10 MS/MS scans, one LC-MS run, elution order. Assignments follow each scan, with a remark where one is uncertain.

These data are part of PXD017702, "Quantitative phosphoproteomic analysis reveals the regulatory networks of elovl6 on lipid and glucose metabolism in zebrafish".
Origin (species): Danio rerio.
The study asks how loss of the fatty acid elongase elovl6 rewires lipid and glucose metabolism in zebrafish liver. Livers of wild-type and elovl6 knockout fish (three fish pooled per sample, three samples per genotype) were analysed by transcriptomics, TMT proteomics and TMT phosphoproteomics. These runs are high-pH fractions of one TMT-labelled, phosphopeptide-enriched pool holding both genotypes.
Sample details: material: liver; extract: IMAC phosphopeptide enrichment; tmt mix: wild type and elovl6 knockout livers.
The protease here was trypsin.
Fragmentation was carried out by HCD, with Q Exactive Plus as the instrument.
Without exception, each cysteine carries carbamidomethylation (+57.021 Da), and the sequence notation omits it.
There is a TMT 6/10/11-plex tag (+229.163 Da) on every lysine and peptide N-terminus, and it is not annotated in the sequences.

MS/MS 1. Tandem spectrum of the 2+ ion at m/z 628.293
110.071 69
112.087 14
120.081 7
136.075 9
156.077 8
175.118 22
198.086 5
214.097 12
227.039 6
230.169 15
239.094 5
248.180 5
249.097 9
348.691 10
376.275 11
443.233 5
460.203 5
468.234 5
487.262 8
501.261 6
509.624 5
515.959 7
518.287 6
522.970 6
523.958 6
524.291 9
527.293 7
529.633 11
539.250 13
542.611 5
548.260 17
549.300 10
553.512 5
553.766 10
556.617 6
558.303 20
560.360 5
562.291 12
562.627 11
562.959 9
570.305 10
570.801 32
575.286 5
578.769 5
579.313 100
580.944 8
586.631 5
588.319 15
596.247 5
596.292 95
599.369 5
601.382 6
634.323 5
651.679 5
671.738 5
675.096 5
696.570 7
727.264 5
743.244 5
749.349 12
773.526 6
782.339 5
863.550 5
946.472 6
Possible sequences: none found

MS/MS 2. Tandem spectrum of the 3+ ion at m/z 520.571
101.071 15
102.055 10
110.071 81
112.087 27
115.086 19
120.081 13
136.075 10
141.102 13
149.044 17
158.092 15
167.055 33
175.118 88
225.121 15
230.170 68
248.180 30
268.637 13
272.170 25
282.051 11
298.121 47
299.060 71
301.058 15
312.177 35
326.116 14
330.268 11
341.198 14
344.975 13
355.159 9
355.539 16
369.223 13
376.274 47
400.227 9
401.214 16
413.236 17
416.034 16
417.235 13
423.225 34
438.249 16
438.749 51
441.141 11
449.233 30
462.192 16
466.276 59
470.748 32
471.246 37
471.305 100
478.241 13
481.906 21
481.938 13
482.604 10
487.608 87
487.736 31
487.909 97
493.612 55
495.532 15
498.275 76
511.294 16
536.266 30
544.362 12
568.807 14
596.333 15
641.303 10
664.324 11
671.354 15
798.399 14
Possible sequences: not identified

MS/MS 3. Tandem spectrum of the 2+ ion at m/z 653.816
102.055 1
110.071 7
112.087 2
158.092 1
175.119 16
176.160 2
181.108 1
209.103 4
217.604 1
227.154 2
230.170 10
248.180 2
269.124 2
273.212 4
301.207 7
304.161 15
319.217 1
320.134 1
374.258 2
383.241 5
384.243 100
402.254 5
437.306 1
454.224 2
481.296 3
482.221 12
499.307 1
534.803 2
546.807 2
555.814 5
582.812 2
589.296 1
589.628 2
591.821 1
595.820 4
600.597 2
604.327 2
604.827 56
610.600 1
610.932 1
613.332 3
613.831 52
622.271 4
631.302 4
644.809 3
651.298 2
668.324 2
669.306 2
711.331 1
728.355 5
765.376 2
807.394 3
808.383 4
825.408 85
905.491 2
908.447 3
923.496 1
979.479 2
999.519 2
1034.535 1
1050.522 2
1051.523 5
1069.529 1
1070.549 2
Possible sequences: {"AT[Phospho]PPPTEER": 0.95}
Residues whose order the peaks leave open: P5-E7
Matched peaks: 102.055 = imm E | 112.087 = imm R-NH3 | 158.092 = y1-NH3 | 175.119 = y1 | 230.170 = cleaved tag | 273.212 = a1 | 301.207 = b1 | 304.161 = y2 | 384.243 = b2-H3PO4 | 454.224 = a2 | 481.296 = b3-H3PO4 | 482.221 = b2 | 604.827 = p-H3PO4++ | 631.302 = y5 | 644.809 = p-H2O++ | 651.298 = int(PPPTEE) | 711.331 = y6-NH3 | 728.355 = y6 | 807.394 = y7-H2O | 808.383 = y7-NH3 | 825.408 = y7 | 905.491 = b7-H3PO4 | 908.447 = y8-H3PO4 | 1034.535 = b8-H3PO4

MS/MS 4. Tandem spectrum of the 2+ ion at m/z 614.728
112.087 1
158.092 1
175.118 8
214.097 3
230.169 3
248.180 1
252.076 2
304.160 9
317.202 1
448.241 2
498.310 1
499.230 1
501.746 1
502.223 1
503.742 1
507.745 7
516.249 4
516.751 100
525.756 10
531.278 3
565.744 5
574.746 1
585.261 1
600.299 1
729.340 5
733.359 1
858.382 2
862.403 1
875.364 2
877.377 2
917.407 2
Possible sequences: {"SMT[Phospho]S[Phospho]EER": 0.85}
Residues whose order the peaks leave open: T3-E5
Matched peaks: 112.087 = imm R-NH3 | 158.092 = y1-NH3 | 175.118 = y1 | 230.169 = cleaved tag | 304.160 = y2 | 317.202 = b1 | 448.241 = b2 | 502.223 = y4-H3PO4 | 531.278 = b3-H3PO4 | 565.744 = p-H3PO4++

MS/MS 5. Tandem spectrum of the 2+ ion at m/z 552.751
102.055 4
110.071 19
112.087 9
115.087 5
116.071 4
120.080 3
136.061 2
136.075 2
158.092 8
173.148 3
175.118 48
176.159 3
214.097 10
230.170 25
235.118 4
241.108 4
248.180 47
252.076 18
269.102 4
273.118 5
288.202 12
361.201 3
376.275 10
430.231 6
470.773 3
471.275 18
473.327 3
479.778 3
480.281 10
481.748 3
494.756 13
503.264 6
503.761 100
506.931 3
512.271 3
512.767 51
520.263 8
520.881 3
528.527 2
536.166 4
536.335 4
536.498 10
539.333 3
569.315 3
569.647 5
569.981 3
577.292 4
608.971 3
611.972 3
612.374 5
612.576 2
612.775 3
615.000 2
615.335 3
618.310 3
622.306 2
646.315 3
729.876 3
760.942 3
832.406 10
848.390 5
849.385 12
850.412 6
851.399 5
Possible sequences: unknown

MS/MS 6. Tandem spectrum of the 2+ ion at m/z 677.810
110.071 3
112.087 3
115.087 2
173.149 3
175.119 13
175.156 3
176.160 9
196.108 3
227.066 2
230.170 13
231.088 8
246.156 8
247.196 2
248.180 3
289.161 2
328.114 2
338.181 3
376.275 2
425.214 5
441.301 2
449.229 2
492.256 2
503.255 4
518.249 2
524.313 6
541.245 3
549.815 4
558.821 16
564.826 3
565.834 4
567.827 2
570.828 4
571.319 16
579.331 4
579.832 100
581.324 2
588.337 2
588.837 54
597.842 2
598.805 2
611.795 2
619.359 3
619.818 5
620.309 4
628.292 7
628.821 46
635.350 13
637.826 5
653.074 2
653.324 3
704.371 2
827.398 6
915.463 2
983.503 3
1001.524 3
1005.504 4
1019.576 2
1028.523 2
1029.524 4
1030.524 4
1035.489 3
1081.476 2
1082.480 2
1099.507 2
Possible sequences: {"S[Phospho]RS[Phospho]PISYR": 0.80}
Matched peaks: 112.087 = imm R-NH3 | 175.119 = y1 | 230.170 = cleaved tag | 338.181 = y2 | 425.214 = y3 | 628.821 = p-H3PO4++ | 635.350 = y5 | 704.371 = y6-H3PO4

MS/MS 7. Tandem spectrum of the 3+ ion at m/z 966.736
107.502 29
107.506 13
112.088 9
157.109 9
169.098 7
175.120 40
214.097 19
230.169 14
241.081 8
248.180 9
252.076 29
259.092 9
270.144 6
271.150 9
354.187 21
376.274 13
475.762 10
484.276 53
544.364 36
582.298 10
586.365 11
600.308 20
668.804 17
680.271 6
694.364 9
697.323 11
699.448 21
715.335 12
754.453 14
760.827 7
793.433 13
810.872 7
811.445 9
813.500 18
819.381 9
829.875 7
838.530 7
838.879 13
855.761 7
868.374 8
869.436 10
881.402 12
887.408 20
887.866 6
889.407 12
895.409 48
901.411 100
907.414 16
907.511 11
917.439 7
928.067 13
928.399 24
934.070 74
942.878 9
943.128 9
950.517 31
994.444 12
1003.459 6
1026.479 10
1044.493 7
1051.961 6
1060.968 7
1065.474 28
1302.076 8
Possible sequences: unidentified

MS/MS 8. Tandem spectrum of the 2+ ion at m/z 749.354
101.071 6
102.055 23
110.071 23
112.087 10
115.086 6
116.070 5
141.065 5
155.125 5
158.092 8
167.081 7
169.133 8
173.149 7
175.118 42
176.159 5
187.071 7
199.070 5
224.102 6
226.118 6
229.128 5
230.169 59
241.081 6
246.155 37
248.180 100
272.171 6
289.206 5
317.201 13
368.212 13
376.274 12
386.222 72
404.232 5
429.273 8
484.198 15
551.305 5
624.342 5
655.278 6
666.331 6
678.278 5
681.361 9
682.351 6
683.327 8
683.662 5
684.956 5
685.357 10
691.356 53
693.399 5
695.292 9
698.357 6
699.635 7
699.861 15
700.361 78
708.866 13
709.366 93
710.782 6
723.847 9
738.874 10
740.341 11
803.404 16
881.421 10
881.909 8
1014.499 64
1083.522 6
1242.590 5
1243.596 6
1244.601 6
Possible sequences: {"SS[Phospho]PNPVTMEAR": 0.55}
Matched peaks: 102.055 = imm E | 112.087 = imm R-NH3 | 158.092 = y1-NH3 | 175.118 = y1 | 229.128 = y2-NH3 | 230.169 = cleaved tag | 246.155 = y2 | 289.206 = a1 | 317.201 = b1 | 386.222 = b2-H3PO4 | 484.198 = b2 | 695.292 = b4 | 700.361 = p-H3PO4++ | 740.341 = p-H2O++ | 803.404 = y7 | 1014.499 = y9 | 1083.522 = y10-H3PO4

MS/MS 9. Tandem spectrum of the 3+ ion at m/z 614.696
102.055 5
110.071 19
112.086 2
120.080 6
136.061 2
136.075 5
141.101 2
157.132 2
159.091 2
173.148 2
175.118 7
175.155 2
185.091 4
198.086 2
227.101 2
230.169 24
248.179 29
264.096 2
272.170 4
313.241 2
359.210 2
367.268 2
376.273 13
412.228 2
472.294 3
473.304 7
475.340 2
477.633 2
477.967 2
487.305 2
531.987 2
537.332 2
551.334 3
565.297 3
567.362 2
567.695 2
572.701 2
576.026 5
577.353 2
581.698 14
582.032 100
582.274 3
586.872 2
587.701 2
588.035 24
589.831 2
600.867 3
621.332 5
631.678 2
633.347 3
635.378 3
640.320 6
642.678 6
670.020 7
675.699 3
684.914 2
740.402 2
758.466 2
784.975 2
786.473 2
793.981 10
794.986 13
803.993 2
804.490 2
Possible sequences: {"EGLTNKVS[Phospho]VK": 0.50}
Matched peaks: 102.055 = imm E | 230.169 = cleaved tag | 359.210 = b1 | 376.273 = y1 | 475.340 = y2 | 551.334 = b6++ | 582.032 = p-H3PO4+++ | 600.867 = b7++ | 635.378 = b8-H3PO4++ | 684.914 = b9-H3PO4++

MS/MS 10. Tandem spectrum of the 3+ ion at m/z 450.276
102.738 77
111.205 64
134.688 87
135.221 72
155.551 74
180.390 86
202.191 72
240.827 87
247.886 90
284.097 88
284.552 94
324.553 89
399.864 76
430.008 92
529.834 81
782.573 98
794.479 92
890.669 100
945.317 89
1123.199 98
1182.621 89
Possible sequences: not identified